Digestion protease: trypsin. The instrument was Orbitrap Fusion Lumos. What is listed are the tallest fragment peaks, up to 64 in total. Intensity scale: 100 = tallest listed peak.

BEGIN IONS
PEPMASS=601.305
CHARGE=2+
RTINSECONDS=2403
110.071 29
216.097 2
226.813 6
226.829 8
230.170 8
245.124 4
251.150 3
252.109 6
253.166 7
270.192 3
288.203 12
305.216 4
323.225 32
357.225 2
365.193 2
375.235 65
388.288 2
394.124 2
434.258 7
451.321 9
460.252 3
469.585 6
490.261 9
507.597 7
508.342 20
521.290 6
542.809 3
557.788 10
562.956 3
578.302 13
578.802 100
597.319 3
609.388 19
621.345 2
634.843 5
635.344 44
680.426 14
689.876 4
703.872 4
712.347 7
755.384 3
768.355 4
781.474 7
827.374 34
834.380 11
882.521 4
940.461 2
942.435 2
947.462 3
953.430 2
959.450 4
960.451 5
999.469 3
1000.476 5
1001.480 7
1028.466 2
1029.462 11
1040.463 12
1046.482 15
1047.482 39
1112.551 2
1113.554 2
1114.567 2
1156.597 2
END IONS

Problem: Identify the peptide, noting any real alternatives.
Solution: [TMTpro]-EYDDIRS
Probability correct: 95%

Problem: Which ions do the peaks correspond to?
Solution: 375.235 = y3, 490.261 = y4, 768.355 = y6, 434.258 = b1, 597.319 = b2, 712.347 = b3, 827.374 = b4, 940.461 = b5, 245.124 = y2-NH3, 357.225 = y3-H2O, 394.124 = int YDD, 305.216 = whole tag

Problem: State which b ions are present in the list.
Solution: b1, b2, b3, b4 and b5.

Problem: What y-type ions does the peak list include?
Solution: y3, y4 and y6.

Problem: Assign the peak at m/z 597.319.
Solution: The ion at m/z 597.319 is b2, corresponding to the first 2 residues (EY), charge 1+.